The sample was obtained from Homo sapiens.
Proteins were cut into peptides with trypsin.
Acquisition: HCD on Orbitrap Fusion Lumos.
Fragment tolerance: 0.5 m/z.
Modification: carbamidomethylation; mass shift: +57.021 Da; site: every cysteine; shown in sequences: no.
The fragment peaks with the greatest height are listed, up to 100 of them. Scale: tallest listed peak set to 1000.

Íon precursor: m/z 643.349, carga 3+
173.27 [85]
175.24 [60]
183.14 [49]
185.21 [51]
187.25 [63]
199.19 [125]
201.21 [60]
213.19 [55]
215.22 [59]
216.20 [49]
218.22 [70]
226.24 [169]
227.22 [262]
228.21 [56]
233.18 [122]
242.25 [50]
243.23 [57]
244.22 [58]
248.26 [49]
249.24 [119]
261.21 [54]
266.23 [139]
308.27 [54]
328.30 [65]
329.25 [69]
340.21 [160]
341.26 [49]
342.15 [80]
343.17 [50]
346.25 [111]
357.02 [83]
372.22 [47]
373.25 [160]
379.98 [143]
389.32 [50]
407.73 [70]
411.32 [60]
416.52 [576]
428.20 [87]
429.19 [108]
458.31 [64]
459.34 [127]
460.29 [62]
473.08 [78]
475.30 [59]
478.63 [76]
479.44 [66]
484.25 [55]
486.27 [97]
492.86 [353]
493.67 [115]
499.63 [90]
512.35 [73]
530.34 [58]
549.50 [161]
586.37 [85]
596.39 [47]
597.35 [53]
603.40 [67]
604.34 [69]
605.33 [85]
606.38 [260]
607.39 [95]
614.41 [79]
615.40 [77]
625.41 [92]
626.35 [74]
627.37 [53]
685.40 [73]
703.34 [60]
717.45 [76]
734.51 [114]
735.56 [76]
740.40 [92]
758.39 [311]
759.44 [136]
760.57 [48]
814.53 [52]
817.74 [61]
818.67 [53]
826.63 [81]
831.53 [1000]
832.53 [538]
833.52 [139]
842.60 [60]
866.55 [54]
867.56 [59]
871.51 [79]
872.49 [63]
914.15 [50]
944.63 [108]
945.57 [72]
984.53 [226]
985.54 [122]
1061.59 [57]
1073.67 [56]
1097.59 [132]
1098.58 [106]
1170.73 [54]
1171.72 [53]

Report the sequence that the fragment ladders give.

The precursor ion (m/z 643.349, charge 3+) has a neutral mass of 1927.025 Da.

y series read C-terminus first; origin at water plus a proton (19.018):
y2 218.22: +199.20 = a gap, perhaps A + K/Q
y3 346.25: +128.03 = K/Q
y4 459.34: +113.09 = L/I
y5 606.38: +147.04 = F
y6 734.51: +128.13 = K/Q
y7 831.53: +97.02 = P
y8 944.63: +113.10 = L/I
y9 1073.67: +129.04 = E
y10 1170.73: +97.06 = P
MH+ - last y ion: 757.30 = a gap, left open

b ladder, starting at 1.007 for a proton, read from the N-terminus:
b2 266.23: +265.22 = a gap, perhaps H + K/Q
b3 429.19: +162.96 = Y
b4 530.34: +101.15 = T
b6 758.39: +228.05 = a gap, perhaps D + L/I, or E + V, or M + P, or N + N
b8 984.53: +226.14 = a gap, perhaps E + P, or L/I + L/I
b9 1097.59: +113.06 = L/I

The steps fix [gap 265.22]YT[gap 228.05]PELP(K/Q)FL(K/Q)[gap 199.20], where a mass stands for residues that they leave open. Mass does not tell L from I, so L stands for either.

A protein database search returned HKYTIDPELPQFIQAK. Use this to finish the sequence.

265.22 = HK (calculated 265.154)
228.05 = ID (calculated 228.111)
199.20 = AK (calculated 199.132)
The whole peptide comes to 1927.020 Da, against 1927.025 measured.

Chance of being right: 0.99
Peak assignments:
  201.21 y2-NH3
  218.22 y2
  249.24 b2-NH3
  266.23 b2
  346.25 y3
  379.98 b6^2+
  416.52 y7^2+
  428.20 b7^2+
  429.19 b3
  459.34 y4
  492.86 b8^2+
  512.35 b4-H2O
  530.34 b4
  549.50 b9^2+
  606.38 y5
  607.39 y5 isotope
  625.41 b5-H2O
  717.45 y6-NH3
  734.51 y6
  740.40 b6-H2O
  758.39 b6
  759.44 b6 isotope
  814.53 y7-NH3
  831.53 y7
  832.53 y7 isotope
  944.63 y8
  945.57 y8 isotope
  984.53 b8
  985.54 b8 isotope
  1073.67 y9
  1097.59 b9
  1098.58 b9 isotope
  1170.73 y10